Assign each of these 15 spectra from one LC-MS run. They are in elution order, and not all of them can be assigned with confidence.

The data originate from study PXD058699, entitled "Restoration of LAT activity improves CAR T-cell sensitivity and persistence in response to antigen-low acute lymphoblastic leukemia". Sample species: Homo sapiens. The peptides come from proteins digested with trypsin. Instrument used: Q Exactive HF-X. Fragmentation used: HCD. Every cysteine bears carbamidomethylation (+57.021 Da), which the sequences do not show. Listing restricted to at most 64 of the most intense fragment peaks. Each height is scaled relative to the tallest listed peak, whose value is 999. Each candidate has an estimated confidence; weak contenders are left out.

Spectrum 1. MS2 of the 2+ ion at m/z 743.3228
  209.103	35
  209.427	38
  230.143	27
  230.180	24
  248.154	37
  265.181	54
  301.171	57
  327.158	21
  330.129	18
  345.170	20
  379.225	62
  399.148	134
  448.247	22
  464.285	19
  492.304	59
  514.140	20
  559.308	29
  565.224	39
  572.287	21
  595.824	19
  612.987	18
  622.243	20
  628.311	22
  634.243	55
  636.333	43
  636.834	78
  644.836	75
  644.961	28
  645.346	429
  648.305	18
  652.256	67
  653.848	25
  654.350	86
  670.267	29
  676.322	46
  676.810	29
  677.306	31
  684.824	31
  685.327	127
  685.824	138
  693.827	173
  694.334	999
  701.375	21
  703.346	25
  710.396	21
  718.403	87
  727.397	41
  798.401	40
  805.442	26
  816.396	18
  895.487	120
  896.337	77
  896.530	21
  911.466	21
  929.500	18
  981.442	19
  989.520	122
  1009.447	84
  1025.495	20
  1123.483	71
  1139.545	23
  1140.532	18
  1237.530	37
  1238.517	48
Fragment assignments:
265.181 → y2 +NK[Label:2H(4)]
379.225 → y3 +N
492.304 → y4 +L
718.403 → y6 +PE
805.442 → y7 +S
989.520 → y9 +PS
330.129 → b2 +S[Phospho]R[Label:13C(6)]
248.154 → y2-NH3
701.375 → y6-NH3
399.148 → b3-H3PO4
670.267 → b6-H3PO4
1009.447 → b9-H3PO4
1123.483 → b10-H3PO4
1237.530 → b11-H3PO4
694.334 → parent-H3PO4++
Best candidate: S[Phospho]R[Label:13C(6)]S[Phospho]PSSPELNNK[Label:2H(4)]
P(correct): 99%

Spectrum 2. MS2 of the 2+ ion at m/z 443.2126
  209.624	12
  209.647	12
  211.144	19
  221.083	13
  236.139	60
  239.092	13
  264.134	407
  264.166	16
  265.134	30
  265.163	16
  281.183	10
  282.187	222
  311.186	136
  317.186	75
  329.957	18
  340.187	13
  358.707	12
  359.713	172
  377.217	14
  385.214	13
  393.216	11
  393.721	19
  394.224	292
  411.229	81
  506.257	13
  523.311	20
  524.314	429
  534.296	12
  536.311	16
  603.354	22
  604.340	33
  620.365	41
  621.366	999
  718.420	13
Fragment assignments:
282.187 → y2 +TR[Label:13C(6)]
411.229 → y3 +E
524.314 → y4 +L
621.366 → y5 +P
311.186 → y5++
718.420 → y6 +P
359.713 → y6++
265.163 → y2-NH3
393.216 → y3-H2O
603.354 → y5-H2O
604.340 → y5-NH3
264.134 → b3-H3PO4
377.217 → b4-H3PO4
506.257 → b5-H3PO4
394.224 → parent-H3PO4++
211.144 → internal PL
340.187 → internal PLE
Best candidate: S[Phospho]PPLETR[Label:13C(6)]
P(correct): 99%

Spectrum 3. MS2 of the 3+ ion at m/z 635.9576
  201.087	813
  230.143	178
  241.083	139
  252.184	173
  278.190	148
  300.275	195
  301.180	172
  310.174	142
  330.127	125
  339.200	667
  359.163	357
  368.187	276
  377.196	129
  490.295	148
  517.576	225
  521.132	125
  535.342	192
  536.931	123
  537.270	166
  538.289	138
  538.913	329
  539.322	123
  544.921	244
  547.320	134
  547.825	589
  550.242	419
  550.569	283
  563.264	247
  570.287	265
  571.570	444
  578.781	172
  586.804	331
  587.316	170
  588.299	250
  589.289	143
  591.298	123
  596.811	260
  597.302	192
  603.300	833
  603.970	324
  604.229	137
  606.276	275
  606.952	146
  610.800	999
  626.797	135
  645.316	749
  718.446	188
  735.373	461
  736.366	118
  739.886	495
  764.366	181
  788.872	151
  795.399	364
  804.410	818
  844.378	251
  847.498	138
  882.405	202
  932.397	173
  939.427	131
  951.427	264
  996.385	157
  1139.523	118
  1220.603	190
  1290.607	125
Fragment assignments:
339.200 → y3 +GMK[Label:2H(4)]
1220.603 → y11
610.800 → y11++
788.872 → y14++ +GK[Label:2H(4)]S[Phospho]
201.087 → b2 +AE
330.127 → b3 +E
645.316 → y12-H3PO4++
739.886 → y14-H3PO4++
804.410 → y15-H3PO4++
844.378 → y15-H2O++
588.299 → b6-H3PO4
603.300 → parent-H3PO4+++
Best candidate: AEEGK[Label:2H(4)]S[Phospho]PFR[Label:13C(6)]ESSGDGMK[Label:2H(4)]
P(correct): 75%

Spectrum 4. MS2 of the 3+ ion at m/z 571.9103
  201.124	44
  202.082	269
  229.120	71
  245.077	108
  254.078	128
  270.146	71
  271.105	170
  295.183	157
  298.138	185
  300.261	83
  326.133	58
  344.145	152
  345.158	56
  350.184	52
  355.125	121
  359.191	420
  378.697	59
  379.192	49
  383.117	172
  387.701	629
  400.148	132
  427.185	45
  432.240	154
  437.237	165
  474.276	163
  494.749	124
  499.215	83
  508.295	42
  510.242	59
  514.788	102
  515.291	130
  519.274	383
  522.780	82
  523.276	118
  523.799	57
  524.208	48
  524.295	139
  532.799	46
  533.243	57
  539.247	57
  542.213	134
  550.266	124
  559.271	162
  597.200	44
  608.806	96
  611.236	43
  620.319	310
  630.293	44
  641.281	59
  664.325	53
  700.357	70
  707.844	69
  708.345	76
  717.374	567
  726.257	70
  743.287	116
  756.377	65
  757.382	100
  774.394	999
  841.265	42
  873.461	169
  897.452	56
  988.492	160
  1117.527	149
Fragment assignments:
295.183 → y2 +NR[Label:13C(6)]
432.240 → y3 +H
519.274 → y4 +S
620.319 → y5 +T
717.374 → y6 +P
359.191 → y6++
774.394 → y7 +G
387.701 → y7++
873.461 → y8 +V
437.237 → y8++
988.492 → y9 +D
494.749 → y9++
1117.527 → y10 +E
559.271 → y10++
608.806 → y11++ +V
202.082 → b2 +SN
597.200 → b5 +S[Phospho]EV
841.265 → b7 +ED
700.357 → y6-NH3
350.184 → y6-H2O++
756.377 → y7-H2O
378.697 → y7-H2O++
379.192 → y7-NH3++
550.266 → y10-H2O++
664.325 → y12-H2O++
707.844 → y13-H3PO4++
271.105 → b3-H3PO4
400.148 → b4-H3PO4
499.215 → b5-H3PO4
743.287 → b7-H3PO4
539.247 → parent-H3PO4+++
201.124 → internal EV-CO
229.120 → internal EV
245.077 → internal ED
326.133 → internal VED-H2O
344.145 → internal VED
708.345 → y13-H3PO4++ isotope
Best candidate: SNS[Phospho]EVEDVGPTSHNR[Label:13C(6)]
P(correct): 95%

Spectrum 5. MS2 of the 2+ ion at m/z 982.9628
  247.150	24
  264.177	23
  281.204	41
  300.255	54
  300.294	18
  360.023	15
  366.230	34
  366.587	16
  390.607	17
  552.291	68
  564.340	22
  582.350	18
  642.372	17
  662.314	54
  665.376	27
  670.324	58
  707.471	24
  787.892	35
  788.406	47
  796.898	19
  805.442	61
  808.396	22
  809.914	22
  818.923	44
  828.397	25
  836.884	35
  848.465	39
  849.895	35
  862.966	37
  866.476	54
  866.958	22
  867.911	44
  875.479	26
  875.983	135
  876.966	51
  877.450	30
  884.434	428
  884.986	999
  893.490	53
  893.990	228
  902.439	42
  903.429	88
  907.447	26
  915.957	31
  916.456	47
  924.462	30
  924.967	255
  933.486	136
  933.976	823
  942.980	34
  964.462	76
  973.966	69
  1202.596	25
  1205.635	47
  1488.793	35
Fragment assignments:
366.230 → y3 +NTK[Label:2H(4)]
552.291 → y5 +GE
665.376 → y6 +I
1205.635 → y11
264.177 → b2 +TR[Label:13C(6)]
875.479 → y8-NH3
247.150 → b2-NH3
662.314 → b5-H3PO4
933.976 → parent-H3PO4++
973.966 → parent-H2O++
Best candidate: TR[Label:13C(6)]S[Phospho]R[Label:13C(6)]S[Phospho]PESQVIGENTK[Label:2H(4)]
P(correct): 75%
Other contenders: TR[Label:13C(6)]SR[Label:13C(6)]S[Phospho]PES[Phospho]QVIGENTK[Label:2H(4)] 5%
Same sequence; the site is what is uncertain.

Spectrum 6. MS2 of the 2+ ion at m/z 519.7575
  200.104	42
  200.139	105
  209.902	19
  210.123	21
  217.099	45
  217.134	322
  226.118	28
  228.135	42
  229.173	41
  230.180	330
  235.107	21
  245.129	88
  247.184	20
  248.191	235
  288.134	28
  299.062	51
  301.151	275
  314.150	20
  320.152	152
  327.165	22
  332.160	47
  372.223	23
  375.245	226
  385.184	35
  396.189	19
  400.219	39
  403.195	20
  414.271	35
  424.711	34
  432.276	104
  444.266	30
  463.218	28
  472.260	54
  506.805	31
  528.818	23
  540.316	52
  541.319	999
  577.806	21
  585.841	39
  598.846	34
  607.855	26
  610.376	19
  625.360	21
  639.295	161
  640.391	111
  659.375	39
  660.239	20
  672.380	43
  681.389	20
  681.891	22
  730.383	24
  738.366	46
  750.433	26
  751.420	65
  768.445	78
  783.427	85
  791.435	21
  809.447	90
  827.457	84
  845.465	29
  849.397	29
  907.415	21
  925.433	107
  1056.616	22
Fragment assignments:
375.245 → y3 +PPR[Label:13C(6)]
639.295 → y5 +PS[Phospho]
320.152 → y5++
738.366 → y6 +V
301.151 → b3 +TAQ
400.219 → b4 +V
444.266 → y4-H3PO4
541.319 → y5-H3PO4
640.391 → y6-H3PO4
768.445 → y7-H3PO4
849.397 → y7-NH3
424.711 → y7-H2O++
372.223 → a4
200.104 → internal AQ
200.139 → internal QV-CO
228.135 → internal QV
Best candidate: TAQVPS[Phospho]PPR[Label:13C(6)]
P(correct): 99%

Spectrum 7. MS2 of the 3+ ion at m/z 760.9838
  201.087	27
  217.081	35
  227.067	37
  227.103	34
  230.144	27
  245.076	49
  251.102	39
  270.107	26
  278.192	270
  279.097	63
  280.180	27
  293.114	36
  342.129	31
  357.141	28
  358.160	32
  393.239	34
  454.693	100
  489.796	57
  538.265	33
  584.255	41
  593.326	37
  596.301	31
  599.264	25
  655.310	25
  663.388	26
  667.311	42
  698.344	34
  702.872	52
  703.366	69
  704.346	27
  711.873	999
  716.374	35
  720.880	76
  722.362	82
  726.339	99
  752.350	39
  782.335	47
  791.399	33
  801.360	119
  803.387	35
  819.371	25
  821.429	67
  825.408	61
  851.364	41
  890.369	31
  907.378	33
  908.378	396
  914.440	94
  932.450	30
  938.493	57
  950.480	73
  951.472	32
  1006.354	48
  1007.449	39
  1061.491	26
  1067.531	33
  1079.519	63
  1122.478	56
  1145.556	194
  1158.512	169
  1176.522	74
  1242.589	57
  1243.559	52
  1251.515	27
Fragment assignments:
280.180 → y2 +EK[Label:2H(4)]
538.265 → y4 +EE
667.311 → y5 +E
782.335 → y6 +D
1006.354 → y8 +GS[Phospho]
217.081 → b2 +ES
819.371 → b7
932.450 → b8 +I
1061.491 → b9 +E
1176.522 → b10 +D
908.378 → y8-H3PO4
454.693 → y8-H3PO4++
1007.449 → y9-H3PO4
1122.478 → y10-H3PO4
1251.515 → y11-H3PO4
801.360 → b7-H2O
914.440 → b8-H2O
1158.512 → b10-H2O
358.160 → internal IED
584.255 → internal PEIED
Best candidate: ESEDK[Label:2H(4)]PEIEDVGS[Phospho]DEEEEK[Label:2H(4)]
P(correct): 99%

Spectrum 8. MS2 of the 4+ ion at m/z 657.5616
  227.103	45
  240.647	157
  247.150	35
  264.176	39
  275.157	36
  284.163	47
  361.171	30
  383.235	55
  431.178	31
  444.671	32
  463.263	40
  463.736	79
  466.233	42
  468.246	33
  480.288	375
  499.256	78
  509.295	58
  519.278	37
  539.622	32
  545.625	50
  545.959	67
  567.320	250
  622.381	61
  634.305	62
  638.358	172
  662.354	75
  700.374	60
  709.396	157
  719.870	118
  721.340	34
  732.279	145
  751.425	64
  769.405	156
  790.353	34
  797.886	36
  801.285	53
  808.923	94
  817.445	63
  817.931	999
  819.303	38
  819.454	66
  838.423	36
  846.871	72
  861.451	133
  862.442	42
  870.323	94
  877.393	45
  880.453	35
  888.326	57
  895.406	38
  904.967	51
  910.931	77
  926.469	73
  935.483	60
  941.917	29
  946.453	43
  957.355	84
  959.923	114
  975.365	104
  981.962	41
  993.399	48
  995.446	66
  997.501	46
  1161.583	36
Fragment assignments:
383.235 → y3 +TTR[Label:13C(6)]
480.288 → y4 +P
240.647 → y4++
567.320 → y5 +S
284.163 → y5++
638.358 → y6 +A
709.396 → y7 +A
838.423 → y8 +E
935.483 → y9 +P
468.246 → y9++
1161.583 → y11 +PE
662.354 → y12++ +R[Label:13C(6)]
719.870 → y13++ +D
769.405 → y14++ +V
817.931 → y15++ +P
545.625 → y15+++
861.451 → y16++ +S
904.967 → y17++ +S
264.176 → b2 +TR[Label:13C(6)]
431.178 → b3 +S[Phospho]
732.279 → b5 +WD
819.303 → b6 +S
846.871 → b14++
895.406 → b15++ +P
959.923 → b16++ +E
995.446 → b17++ +A
463.263 → y4-NH3
275.157 → y5-H2O++
808.923 → y15-H2O++
247.150 → b2-NH3
519.278 → b4-H3PO4
634.305 → b5-H3PO4
721.340 → b6-H3PO4
361.171 → b6-H3PO4++
888.326 → b7-H2O
444.671 → b7-H2O++
975.365 → b8-H2O
797.886 → b14-H3PO4++
910.931 → b16-H3PO4++
946.453 → b17-H3PO4++
981.962 → b18-H3PO4++
227.103 → internal PE
700.374 → internal PVDR[Label:13C(6)]PE
545.959 → y15+++ isotope
Best candidate: TR[Label:13C(6)]S[Phospho]WDSSSPVDR[Label:13C(6)]PEPEAASPTTR[Label:13C(6)]
P(correct): 98%

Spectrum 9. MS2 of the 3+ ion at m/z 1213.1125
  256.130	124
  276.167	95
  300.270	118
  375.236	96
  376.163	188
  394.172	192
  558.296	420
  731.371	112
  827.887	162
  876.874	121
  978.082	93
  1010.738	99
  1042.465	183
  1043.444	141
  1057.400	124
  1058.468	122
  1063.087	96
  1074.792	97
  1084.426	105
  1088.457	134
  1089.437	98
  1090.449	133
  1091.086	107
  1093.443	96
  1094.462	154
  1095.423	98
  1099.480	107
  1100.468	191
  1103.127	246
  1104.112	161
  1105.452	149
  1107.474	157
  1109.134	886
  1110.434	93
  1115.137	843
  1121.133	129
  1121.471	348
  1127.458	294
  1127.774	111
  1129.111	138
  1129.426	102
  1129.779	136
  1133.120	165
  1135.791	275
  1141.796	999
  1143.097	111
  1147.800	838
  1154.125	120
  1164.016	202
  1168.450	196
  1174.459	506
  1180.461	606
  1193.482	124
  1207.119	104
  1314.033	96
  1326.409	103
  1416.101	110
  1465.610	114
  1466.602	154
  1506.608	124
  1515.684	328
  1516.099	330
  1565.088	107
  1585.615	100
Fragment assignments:
276.167 → y2 +TR
375.236 → y3 +V
1100.468 → y9
876.874 → y14++
256.130 → b3 +GPT
1326.409 → b12
731.371 → y7-H3PO4
558.296 → y10-H3PO4++
827.887 → y14-H3PO4++
1107.474 → y19-H3PO4++
1193.482 → y21-H3PO4++
1180.461 → parent-H3PO4+++
1207.119 → parent-H2O+++
Best candidate: GPTSS[Phospho]PCEEEGDEGEEDRTS[Phospho]DLRDEASS[Phospho]VTR
P(correct): 30%
Other contenders: GPTSS[Phospho]PCEEEGDEGEEDRT[Phospho]SDLRDEASS[Phospho]VTR 15%; GPTSS[Phospho]PCEEEGDEGEEDRTS[Phospho]DLRDEAS[Phospho]SVTR 15%; GPTS[Phospho]SPCEEEGDEGEEDRTS[Phospho]DLRDEASS[Phospho]VTR 10%
Same sequence; the site is what is uncertain.

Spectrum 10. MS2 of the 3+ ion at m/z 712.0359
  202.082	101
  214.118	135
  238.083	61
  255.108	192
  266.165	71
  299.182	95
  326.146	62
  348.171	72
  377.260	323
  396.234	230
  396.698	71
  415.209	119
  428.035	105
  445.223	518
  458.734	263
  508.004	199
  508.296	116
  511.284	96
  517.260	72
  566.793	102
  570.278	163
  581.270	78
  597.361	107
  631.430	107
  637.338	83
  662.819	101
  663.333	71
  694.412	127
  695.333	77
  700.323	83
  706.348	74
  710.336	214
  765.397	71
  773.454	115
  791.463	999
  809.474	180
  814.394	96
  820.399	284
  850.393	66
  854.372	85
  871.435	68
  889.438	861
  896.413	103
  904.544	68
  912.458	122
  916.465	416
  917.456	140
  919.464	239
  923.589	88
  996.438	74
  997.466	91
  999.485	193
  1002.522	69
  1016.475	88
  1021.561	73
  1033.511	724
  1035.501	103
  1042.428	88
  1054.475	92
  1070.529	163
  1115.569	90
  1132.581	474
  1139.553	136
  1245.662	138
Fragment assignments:
377.260 → y3 +PVR[Label:13C(6)]
695.333 → y5 +HT[Phospho]
348.171 → y5++
396.698 → y6++ +P
889.438 → y7 +P
445.223 → y7++
1002.522 → y8 +I
820.399 → b7
919.464 → b8 +V
1033.511 → b9 +N
517.260 → b9++
1132.581 → b10 +V
566.793 → b10++
1245.662 → b11 +I
597.361 → y5-H3PO4
299.182 → y5-H3PO4++
694.412 → y6-H3PO4
791.463 → y7-H3PO4
871.435 → y7-H2O
396.234 → y7-H3PO4++
904.544 → y8-H3PO4
1016.475 → b9-NH3
202.082 → internal SN
214.118 → internal VN
Best candidate: K[Label:2H(4)]SNLDEEVNVIPPHT[Phospho]PVR[Label:13C(6)]
P(correct): 90%

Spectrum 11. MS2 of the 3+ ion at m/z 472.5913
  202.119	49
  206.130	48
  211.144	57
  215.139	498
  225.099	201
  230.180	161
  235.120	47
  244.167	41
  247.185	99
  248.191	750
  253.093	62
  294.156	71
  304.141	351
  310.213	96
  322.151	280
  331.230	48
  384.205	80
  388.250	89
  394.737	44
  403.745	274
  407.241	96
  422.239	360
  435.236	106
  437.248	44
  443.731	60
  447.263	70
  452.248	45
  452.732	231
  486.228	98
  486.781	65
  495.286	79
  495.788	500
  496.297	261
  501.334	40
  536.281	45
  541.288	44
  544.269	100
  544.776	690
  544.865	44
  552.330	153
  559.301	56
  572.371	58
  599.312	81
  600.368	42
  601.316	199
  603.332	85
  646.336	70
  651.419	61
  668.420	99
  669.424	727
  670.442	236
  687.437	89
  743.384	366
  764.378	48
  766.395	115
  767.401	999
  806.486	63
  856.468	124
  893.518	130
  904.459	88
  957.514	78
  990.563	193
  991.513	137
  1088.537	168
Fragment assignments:
248.191 → y2 +PK[Label:2H(4)]
486.228 → y4 +GT[Phospho]
599.312 → y5 +L
767.401 → y7 +PA
384.205 → y7++
904.459 → y8 +H
452.732 → y8++
1088.537 → y10 +PS
544.776 → y10++
601.316 → y11++ +L
215.139 → b2 +IT
230.180 → y2-H2O
331.230 → y3-H3PO4
388.250 → y4-H3PO4
501.334 → y5-H3PO4
572.371 → y6-H3PO4
669.424 → y7-H3PO4
806.486 → y8-H3PO4
403.745 → y8-H3PO4++
443.731 → y8-H2O++
893.518 → y9-H3PO4
447.263 → y9-H3PO4++
990.563 → y10-H3PO4
495.788 → y10-H3PO4++
552.330 → y11-H3PO4++
310.213 → b3-H2O
211.144 → internal LP
225.099 → internal SH
235.120 → internal HP
304.141 → internal PSH-H2O
322.151 → internal PSH
435.236 → internal LPSH
Best candidate: ITLPSHPALGT[Phospho]PK[Label:2H(4)]
P(correct): 99%

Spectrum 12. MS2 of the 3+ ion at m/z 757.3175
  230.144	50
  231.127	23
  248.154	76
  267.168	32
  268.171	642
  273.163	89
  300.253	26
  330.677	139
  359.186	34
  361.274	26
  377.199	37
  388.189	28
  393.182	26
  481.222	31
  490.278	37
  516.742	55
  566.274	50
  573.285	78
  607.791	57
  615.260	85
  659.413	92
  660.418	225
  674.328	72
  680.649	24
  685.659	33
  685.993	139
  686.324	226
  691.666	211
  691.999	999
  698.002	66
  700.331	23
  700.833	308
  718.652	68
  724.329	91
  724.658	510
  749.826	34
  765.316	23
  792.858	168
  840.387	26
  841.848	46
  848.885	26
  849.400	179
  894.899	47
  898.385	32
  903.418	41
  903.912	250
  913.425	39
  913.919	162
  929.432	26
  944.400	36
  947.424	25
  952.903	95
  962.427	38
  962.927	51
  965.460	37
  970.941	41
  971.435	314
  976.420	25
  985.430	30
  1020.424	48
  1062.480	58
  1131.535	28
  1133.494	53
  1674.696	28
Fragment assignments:
268.171 → y2 +SR[Label:13C(6)]
273.163 → y4++ +R[Label:13C(6)]D
330.677 → y5++ +D
388.189 → y6++ +D
481.222 → y8++ +GE
516.742 → y9++ +A
573.285 → y10++ +L
749.826 → y12++ +WS[Phospho]
248.154 → b2 +K[Label:2H(4)]D
377.199 → b3 +E
490.278 → b4 +L
944.400 → y8-NH3
607.791 → y11-H3PO4++
700.833 → y12-H3PO4++
841.848 → y14-H3PO4++
898.385 → y15-H3PO4++
1020.424 → y17-H3PO4++
230.144 → b2-H2O
231.127 → b2-NH3
359.186 → b3-H2O
674.328 → b6-H3PO4
952.903 → b16-H3PO4++
724.658 → parent-H3PO4+++
393.182 → internal DDR[Label:13C(6)]
Best candidate: K[Label:2H(4)]DELS[Phospho]DWS[Phospho]LAGEDDR[Label:13C(6)]DSR[Label:13C(6)]
P(correct): 99%

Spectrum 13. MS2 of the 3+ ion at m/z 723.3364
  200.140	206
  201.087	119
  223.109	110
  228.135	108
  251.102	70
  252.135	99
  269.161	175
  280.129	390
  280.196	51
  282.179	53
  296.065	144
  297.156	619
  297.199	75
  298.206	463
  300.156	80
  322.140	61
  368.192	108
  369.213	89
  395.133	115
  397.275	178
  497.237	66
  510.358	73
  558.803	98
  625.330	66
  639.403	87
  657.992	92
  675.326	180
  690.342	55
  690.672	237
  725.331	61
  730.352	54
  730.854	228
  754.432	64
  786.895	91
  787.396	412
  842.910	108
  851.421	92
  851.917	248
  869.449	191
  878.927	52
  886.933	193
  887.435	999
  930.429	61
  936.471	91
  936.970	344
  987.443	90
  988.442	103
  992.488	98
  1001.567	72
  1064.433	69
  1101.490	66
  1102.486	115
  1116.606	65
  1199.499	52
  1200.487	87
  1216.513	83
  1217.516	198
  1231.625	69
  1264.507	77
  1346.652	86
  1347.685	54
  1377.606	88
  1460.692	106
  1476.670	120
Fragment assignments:
298.206 → y2 +FK[Label:2H(4)]
397.275 → y3 +V
510.358 → y4 +I
639.403 → y5 +E
754.432 → y6 +D
869.449 → y7 +D
1001.567 → y8 +K[Label:2H(4)]
1116.606 → y9 +D
558.803 → y9++
1231.625 → y10 +D
1346.652 → y11 +D
1460.692 → y12 +N
730.854 → y12++
787.396 → y13++ +L
851.917 → y14++ +E
887.435 → y15++ +A
936.970 → y16++ +V
296.065 → b2 +S[Phospho]Q
395.133 → b3 +V
280.196 → y2-H2O
842.910 → y14-H2O++
878.927 → y15-NH3++
992.488 → y17-NH3++
297.156 → b3-H3PO4
368.192 → b4-H3PO4
497.237 → b5-H3PO4
690.672 → parent-H3PO4+++
200.140 → internal QV-CO
201.087 → internal AE
228.135 → internal QV
300.156 → internal VAE
Best candidate: S[Phospho]QVAELNDDDK[Label:2H(4)]DDEIVFK[Label:2H(4)]
P(correct): 99%

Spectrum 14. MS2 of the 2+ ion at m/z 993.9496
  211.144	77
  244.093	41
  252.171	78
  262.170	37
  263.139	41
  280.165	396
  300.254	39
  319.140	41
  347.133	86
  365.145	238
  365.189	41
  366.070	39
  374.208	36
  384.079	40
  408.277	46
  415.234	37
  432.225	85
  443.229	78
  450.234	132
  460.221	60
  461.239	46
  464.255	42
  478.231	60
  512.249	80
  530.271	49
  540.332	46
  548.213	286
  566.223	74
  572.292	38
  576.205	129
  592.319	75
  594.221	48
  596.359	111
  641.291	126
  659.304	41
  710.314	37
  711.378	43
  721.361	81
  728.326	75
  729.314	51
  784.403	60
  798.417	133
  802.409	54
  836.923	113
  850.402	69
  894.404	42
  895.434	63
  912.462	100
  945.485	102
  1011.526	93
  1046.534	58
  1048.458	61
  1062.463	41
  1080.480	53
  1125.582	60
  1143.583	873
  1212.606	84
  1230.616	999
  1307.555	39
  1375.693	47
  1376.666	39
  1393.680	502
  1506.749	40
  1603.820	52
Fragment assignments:
408.277 → y4
596.359 → y6 +ST
711.378 → y7 +D
798.417 → y8 +S
945.485 → y9 +F
1046.534 → y10 +T
1143.583 → y11 +P
572.292 → y11++
1230.616 → y12 +S
1393.680 → y13 +Y
1506.749 → y14 +L
1603.820 → y15 +P
802.409 → y15++
384.079 → b3 +ESS[Phospho]
594.221 → b5 +PL
1125.582 → y11-H2O
1212.606 → y12-H2O
1376.666 → y13-NH3
836.923 → y16-H3PO4++
366.070 → b3-H2O
576.205 → b5-H2O
659.304 → b6-H3PO4
566.223 → a5
211.144 → internal PL
374.208 → internal PLY
461.239 → internal PLYS
Best candidate: ESS[Phospho]PLYSPTFSDSTSAVK[Label:2H(4)]
P(correct): 95%

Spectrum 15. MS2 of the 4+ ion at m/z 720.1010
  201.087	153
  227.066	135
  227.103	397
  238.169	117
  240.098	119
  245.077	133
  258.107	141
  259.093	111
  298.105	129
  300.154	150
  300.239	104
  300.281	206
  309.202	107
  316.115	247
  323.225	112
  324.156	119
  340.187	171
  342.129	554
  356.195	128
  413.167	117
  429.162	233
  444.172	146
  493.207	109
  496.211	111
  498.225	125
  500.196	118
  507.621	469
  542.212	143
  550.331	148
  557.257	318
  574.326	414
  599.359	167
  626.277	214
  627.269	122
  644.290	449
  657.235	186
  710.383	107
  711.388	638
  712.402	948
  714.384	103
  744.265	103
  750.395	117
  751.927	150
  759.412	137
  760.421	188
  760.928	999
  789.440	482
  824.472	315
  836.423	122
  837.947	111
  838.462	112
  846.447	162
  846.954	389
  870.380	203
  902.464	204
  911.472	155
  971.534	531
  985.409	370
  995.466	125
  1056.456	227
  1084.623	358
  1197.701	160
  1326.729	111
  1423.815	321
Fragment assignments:
323.225 → y3 +TAK[Label:2H(4)]
574.326 → y6 +GGH
711.388 → y7 +H
356.195 → y7++
824.472 → y8 +I
971.534 → y9 +F
1084.623 → y10 +L
1197.701 → y11 +L
599.359 → y11++
1326.729 → y12 +E
1423.815 → y13 +P
712.402 → y13++
760.928 → y14++ +P
507.621 → y14+++
789.440 → y15++ +G
846.954 → y16++ +D
911.472 → y17++ +E
300.154 → b3 +IGE
557.257 → b5 +EQ
644.290 → b6 +S
870.380 → b8 +PE
985.409 → b9 +D
1056.456 → b10 +A
751.927 → y14-H2O++
837.947 → y16-H2O++
902.464 → y17-H2O++
626.277 → b6-H2O
627.269 → b6-NH3
201.087 → internal AE
227.066 → internal ED-H2O
227.103 → internal PE
240.098 → internal EQ-H2O
245.077 → internal ED
258.107 → internal EQ
259.093 → internal EE
298.105 → internal GEE-H2O
316.115 → internal GEE
324.156 → internal PPE
340.187 → internal PEL
342.129 → internal PED
413.167 → internal PEDA
429.162 → internal SPED
444.172 → internal GEEQ
542.212 → internal PEDAE
657.235 → internal PEDAED
Best candidate: IGEEQSPEDAEDGPPELLFIHGGHTAK[Label:2H(4)]
P(correct): 99%